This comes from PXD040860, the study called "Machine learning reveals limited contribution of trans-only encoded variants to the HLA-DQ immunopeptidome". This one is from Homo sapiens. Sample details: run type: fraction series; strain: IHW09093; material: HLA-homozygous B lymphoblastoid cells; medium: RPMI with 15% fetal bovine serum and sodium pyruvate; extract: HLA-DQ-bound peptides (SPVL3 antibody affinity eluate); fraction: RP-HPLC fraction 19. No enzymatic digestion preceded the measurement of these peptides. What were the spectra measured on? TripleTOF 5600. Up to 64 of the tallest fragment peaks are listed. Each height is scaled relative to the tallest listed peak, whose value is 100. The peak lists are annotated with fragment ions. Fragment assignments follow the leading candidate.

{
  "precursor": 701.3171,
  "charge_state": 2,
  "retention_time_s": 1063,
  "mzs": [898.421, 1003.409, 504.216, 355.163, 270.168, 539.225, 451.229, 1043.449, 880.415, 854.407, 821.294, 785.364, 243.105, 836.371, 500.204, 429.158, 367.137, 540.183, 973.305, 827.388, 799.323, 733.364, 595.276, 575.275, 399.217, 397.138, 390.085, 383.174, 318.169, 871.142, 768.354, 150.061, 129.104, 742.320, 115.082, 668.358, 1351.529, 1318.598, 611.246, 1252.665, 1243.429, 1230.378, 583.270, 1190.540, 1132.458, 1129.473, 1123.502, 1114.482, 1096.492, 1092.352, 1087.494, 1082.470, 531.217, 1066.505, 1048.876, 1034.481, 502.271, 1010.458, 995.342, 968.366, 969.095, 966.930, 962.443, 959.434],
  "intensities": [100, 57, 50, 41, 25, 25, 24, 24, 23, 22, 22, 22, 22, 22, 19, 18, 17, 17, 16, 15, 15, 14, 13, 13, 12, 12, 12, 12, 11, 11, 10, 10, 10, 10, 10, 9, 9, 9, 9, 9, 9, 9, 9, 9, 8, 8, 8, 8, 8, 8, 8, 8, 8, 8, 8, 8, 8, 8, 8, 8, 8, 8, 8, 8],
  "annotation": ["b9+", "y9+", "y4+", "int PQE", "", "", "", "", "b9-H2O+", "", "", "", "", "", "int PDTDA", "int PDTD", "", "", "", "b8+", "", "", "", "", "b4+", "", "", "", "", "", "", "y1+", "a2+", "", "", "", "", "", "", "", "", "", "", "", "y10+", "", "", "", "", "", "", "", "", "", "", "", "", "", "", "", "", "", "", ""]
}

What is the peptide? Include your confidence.
GVIEPDTDAPQEM
Estimated probability: 99%

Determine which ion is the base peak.
For m/z 898.421, the assignment is b9+: the first 9 residues (GVIEPDTDA), charge 1+.